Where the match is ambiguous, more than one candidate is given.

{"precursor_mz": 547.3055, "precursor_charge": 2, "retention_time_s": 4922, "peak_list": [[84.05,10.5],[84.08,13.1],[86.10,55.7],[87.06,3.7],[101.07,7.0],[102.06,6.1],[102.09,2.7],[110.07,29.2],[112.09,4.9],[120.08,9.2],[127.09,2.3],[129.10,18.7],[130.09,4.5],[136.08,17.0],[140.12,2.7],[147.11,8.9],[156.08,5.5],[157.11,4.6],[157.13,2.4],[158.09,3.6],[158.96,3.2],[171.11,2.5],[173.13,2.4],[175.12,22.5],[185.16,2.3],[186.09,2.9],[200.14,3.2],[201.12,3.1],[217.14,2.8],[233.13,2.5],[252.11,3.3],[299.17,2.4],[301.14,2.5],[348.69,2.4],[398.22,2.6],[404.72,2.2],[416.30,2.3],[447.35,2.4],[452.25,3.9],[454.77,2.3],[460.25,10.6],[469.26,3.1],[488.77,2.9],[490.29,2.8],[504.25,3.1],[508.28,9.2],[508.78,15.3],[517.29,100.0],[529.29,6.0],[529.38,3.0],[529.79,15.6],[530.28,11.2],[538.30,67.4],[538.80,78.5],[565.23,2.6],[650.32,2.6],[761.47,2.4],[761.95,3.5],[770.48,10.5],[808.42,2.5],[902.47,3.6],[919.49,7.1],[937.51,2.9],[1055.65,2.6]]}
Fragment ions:
m/z 175.12: y1
m/z 416.30: y3
m/z 529.38: y4
m/z 348.69: y5^2+
m/z 398.22: y6^2+
m/z 454.77: y7^2+
m/z 490.29: y8^2+
m/z 186.09: b2
m/z 299.17: b3
m/z 565.23: b5
m/z 919.49: b8
m/z 460.25: b8^2+
m/z 157.11: y1-18
m/z 902.47: b8-17
m/z 87.06: a1
m/z 158.09: a2
m/z 538.30: parent-18^2+
m/z 538.80: parent-17^2+
m/z 84.08: immonium K-17
m/z 86.10: immonium L/I
m/z 112.09: immonium R-17
Possible peptides:
* NAIVEILKR, carrying a calcium ion in place of two protons (+37.947 Da) at an undetermined site, 0.75
* anything else, 0.25
Observed mass: 1092.596 Da

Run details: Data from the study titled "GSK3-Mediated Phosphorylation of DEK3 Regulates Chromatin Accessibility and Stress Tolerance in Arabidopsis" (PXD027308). Source species: Arabidopsis thaliana. Sample conditions: material: seedling nuclei; time: 10 days old; genotype: DEK3 T313D-GFP (phospho-mimic); treatment: GFP immunoprecipitation; extract: anti-GFP pull-down of cross-linked nuclear extract. For digestion, trypsin was used. Fragmentation: HCD; instrument: Q Exactive.